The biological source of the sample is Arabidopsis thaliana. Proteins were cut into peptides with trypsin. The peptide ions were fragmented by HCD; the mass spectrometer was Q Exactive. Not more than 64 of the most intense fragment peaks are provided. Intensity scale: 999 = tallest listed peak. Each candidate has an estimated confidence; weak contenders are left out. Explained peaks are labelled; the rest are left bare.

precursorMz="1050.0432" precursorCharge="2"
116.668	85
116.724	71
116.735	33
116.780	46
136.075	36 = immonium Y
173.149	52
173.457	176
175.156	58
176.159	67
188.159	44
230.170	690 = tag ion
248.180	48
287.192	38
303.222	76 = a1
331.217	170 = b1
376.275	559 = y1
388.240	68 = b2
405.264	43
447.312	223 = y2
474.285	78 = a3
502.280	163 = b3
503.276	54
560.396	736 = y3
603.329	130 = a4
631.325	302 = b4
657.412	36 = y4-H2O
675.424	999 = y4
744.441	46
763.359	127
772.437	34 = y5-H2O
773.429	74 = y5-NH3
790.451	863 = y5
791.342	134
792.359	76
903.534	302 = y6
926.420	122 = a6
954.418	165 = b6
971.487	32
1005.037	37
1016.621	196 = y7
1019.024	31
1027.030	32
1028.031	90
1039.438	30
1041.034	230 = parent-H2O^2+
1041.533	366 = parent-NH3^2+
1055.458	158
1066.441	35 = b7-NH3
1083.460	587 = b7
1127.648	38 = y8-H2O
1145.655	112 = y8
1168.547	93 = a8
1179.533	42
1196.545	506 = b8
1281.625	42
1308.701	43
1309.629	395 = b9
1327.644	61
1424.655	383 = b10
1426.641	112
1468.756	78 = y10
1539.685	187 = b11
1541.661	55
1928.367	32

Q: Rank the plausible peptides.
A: [TMT6plex]-TGNEC[Carbamidomethyl]YELLN[Deamidated]DLAK[TMT6plex]
Posterior probability: 99%

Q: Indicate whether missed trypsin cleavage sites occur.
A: Missed cleavages: none.